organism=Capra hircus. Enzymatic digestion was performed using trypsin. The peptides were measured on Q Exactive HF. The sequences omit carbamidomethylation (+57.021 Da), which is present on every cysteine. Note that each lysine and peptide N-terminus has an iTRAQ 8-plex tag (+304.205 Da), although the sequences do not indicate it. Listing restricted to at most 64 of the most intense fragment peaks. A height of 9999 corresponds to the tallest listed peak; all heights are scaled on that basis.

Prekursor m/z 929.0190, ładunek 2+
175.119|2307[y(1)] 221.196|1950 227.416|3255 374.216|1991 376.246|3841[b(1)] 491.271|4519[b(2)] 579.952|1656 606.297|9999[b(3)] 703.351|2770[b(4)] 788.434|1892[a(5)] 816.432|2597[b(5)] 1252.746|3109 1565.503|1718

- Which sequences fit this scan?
  * ADDPLLALLQEAQR (99%)

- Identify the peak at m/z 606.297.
  m/z 606.297 = b(3); the first 3 residues (ADD), charge 1+.

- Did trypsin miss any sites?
  The peptide contains none.